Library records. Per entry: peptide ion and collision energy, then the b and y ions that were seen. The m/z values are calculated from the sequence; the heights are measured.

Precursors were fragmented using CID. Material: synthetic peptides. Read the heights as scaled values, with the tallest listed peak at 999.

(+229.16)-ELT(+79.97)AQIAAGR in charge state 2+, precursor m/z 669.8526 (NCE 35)
232.140 20 y2
303.178 40 y3
343.701 10 y7²⁺
359.213 100 b1
374.215 130 y4
434.208 40 y8²⁺
472.297 130 b2
487.299 210 y5
490.750 120 y9²⁺
615.357 150 y6
653.311 240 b3
686.394 999 y7
724.348 50 b4
852.407 120 b5
867.408 80 y8
965.491 130 b6
980.492 50 y9
1036.528 70 b7
1107.565 60 b8
1164.586 50 b9

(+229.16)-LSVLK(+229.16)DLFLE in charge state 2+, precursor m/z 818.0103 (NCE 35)
343.254 70 b1
430.286 50 b2
500.352 90 b5²⁺
529.355 60 b3
557.865 999 b6²⁺
614.407 320 b7²⁺
642.439 50 b4
687.942 969 b8²⁺
744.484 829 b9²⁺
993.582 60 y6
999.697 20 b5
1106.666 80 y7
1114.724 20 b6
1205.734 30 y8
1227.808 20 b7
1292.766 100 y9

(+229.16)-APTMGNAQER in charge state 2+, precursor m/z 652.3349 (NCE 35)
301.207 340 b1
304.162 10 y2
398.260 30 b2
403.185 10 y7²⁺
432.220 30 y3
453.709 10 y8²⁺
499.308 90 b3
502.235 60 y9²⁺
503.257 70 y4
617.300 90 y5
630.348 549 b4
674.322 90 y6
687.370 40 b5
801.413 130 b6
805.362 80 y7
872.450 120 b7
906.410 40 y8
1000.508 100 b8
1003.463 999 y9
1129.551 210 b9

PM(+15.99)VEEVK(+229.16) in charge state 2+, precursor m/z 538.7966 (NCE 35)
245.095 519 b2
344.164 280 b3
367.218 10 y4²⁺
376.276 989 y1
416.753 20 y5²⁺
473.206 320 b4
475.344 649 y2
490.270 150 y6²⁺
602.249 230 b5
604.387 639 y3
701.317 230 b6
733.429 689 y4
832.498 999 y5
979.533 30 y6

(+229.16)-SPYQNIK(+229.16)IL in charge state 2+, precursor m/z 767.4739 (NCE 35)
317.202 190 b1
479.318 10 y6²⁺
577.318 40 b3
602.444 190 y3
609.376 60 y8²⁺
645.385 999 b7²⁺
701.927 539 b8²⁺
705.377 60 b4
715.528 60 y4
819.420 90 b5
829.571 110 y5
932.504 110 b6
957.629 70 y6
1120.693 30 y7
1217.745 490 y8

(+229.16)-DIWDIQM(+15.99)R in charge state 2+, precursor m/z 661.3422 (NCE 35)
345.197 120 b1
450.213 10 y3
458.281 80 b2
563.297 509 y4
644.361 60 b3
678.324 20 y5
759.387 999 b4
864.403 50 y6
872.472 80 b5
977.487 60 y7
1000.530 70 b6
1147.566 20 b7

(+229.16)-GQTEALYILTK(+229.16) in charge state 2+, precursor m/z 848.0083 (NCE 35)
287.192 80 b1
376.276 480 y1
415.250 220 b2
433.781 50 y5²⁺
477.323 759 y2
516.298 160 b3
590.407 989 y3
645.341 689 b4
703.492 649 y4
704.916 160 y10²⁺
716.378 729 b5
829.462 939 b6
866.555 729 y5
979.639 410 y6
992.525 999 b7
1050.676 569 y7
1105.609 929 b8
1179.719 220 y8
1218.693 569 b9
1280.766 260 y9
1319.741 250 b10
1408.825 50 y10

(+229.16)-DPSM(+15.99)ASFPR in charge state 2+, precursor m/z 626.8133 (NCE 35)
272.172 50 y2
345.197 999 b1
419.240 50 y3
454.718 10 y8²⁺
506.272 30 y4
529.282 20 b3
577.309 80 y5
676.317 20 b4
747.354 30 b5
834.386 40 b6
908.429 689 y8
981.455 160 b7
1078.508 20 b8

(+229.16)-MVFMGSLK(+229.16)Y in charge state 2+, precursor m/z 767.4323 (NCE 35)
361.211 440 b1
460.279 450 b2
464.262 20 y6²⁺
537.796 10 y7²⁺
539.339 240 y2
587.331 10 y8²⁺
607.348 460 b3
652.423 130 y3
676.895 999 b8²⁺
738.388 360 b4
739.455 190 y4
795.409 160 b5
796.477 589 y5
882.442 160 b6
927.517 470 y6
995.526 130 b7
1074.586 879 y7
1173.654 509 y8